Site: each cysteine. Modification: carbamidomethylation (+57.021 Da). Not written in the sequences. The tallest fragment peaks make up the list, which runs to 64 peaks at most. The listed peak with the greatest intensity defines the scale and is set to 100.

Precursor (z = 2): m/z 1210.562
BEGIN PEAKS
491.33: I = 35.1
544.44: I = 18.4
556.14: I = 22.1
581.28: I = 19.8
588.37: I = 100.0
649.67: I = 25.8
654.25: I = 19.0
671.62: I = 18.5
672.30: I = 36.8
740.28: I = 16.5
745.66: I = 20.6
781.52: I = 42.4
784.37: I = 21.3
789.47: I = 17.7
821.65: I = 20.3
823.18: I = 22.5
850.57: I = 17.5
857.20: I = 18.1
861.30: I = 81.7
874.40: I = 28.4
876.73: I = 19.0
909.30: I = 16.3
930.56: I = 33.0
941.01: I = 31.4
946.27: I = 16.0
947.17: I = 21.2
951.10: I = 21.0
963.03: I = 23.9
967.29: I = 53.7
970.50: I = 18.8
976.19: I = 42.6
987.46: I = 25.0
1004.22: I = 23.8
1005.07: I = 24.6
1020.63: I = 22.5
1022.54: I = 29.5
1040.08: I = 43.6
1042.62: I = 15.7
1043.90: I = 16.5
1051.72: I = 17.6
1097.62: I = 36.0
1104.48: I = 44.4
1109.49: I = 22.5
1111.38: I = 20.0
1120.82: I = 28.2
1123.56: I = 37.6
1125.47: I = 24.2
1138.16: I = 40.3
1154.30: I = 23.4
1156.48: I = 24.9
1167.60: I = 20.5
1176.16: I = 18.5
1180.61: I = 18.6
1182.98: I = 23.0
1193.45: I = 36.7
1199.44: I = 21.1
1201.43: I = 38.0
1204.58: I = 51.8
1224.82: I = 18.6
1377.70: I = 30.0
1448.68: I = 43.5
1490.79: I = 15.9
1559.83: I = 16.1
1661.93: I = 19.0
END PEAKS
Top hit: ILDGACEGNLCIKDSWPGQMR - very high
Modified residues: only the fixed ones | Chemical formula: C101H162N30O33S3 | Share of listed intensity explained: 33% | Cleavages seen: 11 of 20 | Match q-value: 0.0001 | Protein: Acetyl-coenzyme A synthetase (acsA, A9W5V0) | Taxon: Methylorubrum extorquens | Stretches of unproven order: G4-E7, G8-N9, C11-I12, K13-D14, S15-W16, G18-M20
Matched peaks: 491.33 is y4, 588.37 is y5, 861.30 is y7, 930.56 is b9, 976.19 is y16^2+ or y8, 1040.08 is y18^2+, 1097.62 is y19^2+, 1104.48 is y9, 1123.56 is b20^2+, 1154.30 is y20^2+, 1201.43 is prec-18^2+, 1377.70 is y11, 1490.79 is y12, 1559.83 is b14, 1661.93 is y14

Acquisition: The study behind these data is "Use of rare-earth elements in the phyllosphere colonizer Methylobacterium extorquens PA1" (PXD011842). Taxon: Methylorubrum extorquens PA1. Experimental condition: strain: PA1; material: bacterial cells; setting: in planta (Arabidopsis thaliana phyllosphere). Proteins were cut into peptides with trypsin. The mass spectrometer used was Orbitrap Fusion, with HCD as the fragmentation method. MS2 resolution: low (0.5 m/z tolerance).